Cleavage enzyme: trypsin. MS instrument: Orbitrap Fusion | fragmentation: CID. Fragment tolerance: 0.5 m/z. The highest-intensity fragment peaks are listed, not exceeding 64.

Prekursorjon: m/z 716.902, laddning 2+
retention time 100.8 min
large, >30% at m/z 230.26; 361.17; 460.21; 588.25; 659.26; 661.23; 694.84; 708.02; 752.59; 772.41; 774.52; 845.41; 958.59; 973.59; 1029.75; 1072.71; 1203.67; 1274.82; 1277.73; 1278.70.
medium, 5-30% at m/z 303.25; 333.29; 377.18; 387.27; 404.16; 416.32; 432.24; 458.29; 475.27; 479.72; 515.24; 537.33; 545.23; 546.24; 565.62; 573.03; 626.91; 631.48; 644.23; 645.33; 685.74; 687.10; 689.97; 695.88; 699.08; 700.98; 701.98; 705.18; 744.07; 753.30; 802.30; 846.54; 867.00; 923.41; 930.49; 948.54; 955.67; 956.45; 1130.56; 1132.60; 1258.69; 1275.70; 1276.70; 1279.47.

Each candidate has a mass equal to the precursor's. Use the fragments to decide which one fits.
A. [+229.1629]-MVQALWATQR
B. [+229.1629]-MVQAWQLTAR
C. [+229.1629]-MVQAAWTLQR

Which one? A, [+229.1629]-MVQALWATQR. Count the b and y ions that match: 18 for A, 10 for B and 13 for C.

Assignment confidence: firm
Interpreted peaks:
m/z 303.25: y2
m/z 404.16: y3
m/z 475.27: y4
m/z 661.23: y5
m/z 774.52: y6
m/z 845.41: y7
m/z 973.59: y8
m/z 1072.71: y9
m/z 361.17: b1
m/z 460.21: b2
m/z 588.25: b3
m/z 659.26: b4
m/z 772.41: b5
m/z 958.59: b6
m/z 1029.75: b7
m/z 1130.56: b8
m/z 1258.69: b9
m/z 387.27: y3-NH3
m/z 458.29: y4-NH3
m/z 644.23: y5-NH3
m/z 333.29: a1
m/z 432.24: a2
m/z 631.48: a4
m/z 930.49: a6
m/z 708.02: precursor-H2O^2
m/z 645.33: y5-NH3 M+1
m/z 846.54: y7 M+1